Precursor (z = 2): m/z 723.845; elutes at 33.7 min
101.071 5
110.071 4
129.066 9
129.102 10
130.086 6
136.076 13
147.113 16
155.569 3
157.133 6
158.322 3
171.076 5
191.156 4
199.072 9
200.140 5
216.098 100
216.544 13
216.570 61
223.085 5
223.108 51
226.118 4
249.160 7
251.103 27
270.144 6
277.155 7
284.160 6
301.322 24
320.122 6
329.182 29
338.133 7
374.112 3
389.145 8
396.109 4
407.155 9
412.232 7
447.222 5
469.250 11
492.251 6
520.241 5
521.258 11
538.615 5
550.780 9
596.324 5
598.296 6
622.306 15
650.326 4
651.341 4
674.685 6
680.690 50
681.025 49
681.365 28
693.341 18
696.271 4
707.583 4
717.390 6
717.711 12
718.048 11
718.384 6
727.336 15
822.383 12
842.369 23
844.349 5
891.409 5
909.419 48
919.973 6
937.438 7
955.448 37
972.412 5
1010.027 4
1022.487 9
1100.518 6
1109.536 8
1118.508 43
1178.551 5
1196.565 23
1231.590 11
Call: TNIYLDEEGHQK [0.99]
Modifications: none | Share of listed intensity explained: 35% | Bond coverage: 9 of 11 | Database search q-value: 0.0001 | Observed mass: 1445.675 Da | Order taken from the database: T1-N2, H10-Q11
Fragment annotation:
* 101.071 = imm Q
* 110.071 = imm H
* 129.102 = y1-H2O
* 130.086 = y1-NH3
* 136.076 = imm Y
* 147.113 = y1
* 199.072 = b2-NH3
* 216.098 = b2
* 329.182 = b3
* 412.232 = y3
* 469.250 = y4
* 492.251 = b4
* 598.296 = y5
* 727.336 = y6
* 842.369 = y7
* 937.438 = y8-H2O
* 955.448 = y8
* 1100.518 = y9-H2O
* 1118.508 = y9
* 1231.590 = y10

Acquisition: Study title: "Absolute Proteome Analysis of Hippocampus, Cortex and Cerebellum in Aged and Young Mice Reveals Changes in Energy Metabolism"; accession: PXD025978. Source organism: Mus musculus. Conditions of this sample: strain: C57BL/10J; extract: SDS lysate, MED FASP LysC and trypsin digest. enzyme=trypsin. MS instrument: Q Exactive HF | fragmentation: HCD.